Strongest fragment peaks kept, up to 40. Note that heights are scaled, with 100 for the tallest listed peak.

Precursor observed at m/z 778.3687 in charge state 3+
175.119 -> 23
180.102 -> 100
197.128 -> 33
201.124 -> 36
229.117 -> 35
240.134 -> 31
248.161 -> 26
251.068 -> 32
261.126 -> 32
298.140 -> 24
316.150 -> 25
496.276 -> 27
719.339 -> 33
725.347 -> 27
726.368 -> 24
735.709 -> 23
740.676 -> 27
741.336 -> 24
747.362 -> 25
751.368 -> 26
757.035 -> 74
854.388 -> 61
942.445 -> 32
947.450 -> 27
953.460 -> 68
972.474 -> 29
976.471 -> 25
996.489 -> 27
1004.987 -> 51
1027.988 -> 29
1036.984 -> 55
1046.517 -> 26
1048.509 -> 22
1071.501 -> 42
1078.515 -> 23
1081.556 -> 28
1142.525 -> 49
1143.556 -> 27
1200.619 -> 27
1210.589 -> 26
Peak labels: y2 +TK at 248.161, y4 +FT at 496.276, y6 +ND at 725.347, y7 +E at 854.388, y8 +V at 953.460, y9 +K at 1081.556, y10 +E at 1210.589, y16^2+ at 972.474, y17^2+ +E at 1036.984, y18^3+ +M[+15.9949] at 740.676, b2 +IM[+15.9949] at 261.126, y17-64^2+ at 1004.987, y17-18^2+ at 1027.988, b2-64 at 197.128, precursor-64^3+ at 757.035
Sequences that fit:
#1 IM[+15.9949]EETM[+15.9949]KEVEKVENDFTTK (firm)
Chemical formula: C98H161N23O38S2
Bonds covered: 10 of 18

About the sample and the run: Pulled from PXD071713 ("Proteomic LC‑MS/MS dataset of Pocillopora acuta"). The sample was sourced from Pocillopora acuta. The proteins had been digested by trypsin. Note that the data were acquired on Q Exactive HF with HCD fragmentation.